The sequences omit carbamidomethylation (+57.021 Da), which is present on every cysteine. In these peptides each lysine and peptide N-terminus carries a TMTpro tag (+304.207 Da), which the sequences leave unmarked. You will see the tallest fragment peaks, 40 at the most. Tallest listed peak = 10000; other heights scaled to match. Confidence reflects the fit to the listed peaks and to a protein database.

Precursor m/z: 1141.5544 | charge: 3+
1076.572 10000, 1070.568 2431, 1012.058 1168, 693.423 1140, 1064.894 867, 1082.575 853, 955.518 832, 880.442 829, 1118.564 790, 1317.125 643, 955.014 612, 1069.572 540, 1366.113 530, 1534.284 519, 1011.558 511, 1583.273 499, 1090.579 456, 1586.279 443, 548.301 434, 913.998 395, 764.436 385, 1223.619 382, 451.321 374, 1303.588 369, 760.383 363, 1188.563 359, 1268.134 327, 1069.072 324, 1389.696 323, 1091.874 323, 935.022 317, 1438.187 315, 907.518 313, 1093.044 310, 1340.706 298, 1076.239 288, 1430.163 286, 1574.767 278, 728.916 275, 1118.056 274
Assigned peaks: 451.321 -> y1; 907.518 -> y5; 1188.563 -> y7; 1303.588 -> y8; 1438.187 -> y18++; 548.301 -> b2; 760.383 -> b4; 1118.056 -> b13++; 1090.579 -> y7-H3PO4; 1118.564 -> b7-NH3; 955.014 -> b11-H3PO4++; 1011.558 -> b12-H3PO4++; 1069.072 -> b13-H3PO4++; 955.518 -> b11-H3PO4++ isotope; 1012.058 -> b12-H3PO4++ isotope; 1069.572 -> b13-H3PO4++ isotope
Proposed peptide: NEPDIVYEEKT[Phospho]IDNS[Phospho]NEVNK
Estimated confidence: 0.90
Modified residues: phosphorylation on T11 and phosphorylation on S15; Formula: C123[13C]21H233N29[15N]6O55P2; Monoisotopic mass: 3421.6513 Da; Mass error: -2.9 ppm; Intensity explained: 26%; Cleavages seen: 6 of 19; Organism: Plasmodium falciparum; Stretches of unproven order: N1-E2, P3-D4, I5-I12, N14-S15, N16-N19

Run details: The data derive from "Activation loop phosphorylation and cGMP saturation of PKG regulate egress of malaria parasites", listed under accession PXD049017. The sample was sourced from Plasmodium falciparum 3D7. The sample: strain: 3D7; material: schizonts; treatment: compound 2 for 2 h then washout for 15 min; extract: phosphopeptides (SMOAC TiO2 and Fe-NTA), high pH reversed-phase fraction; tmt mix: PKG-GFP control, pkg T695A and pkg T695E lines (rapamycin treated), 3 biological x 2 technical replicates; fraction: 4. The digestion used trypsin. MS instrument: Orbitrap Eclipse | fragmentation: CID.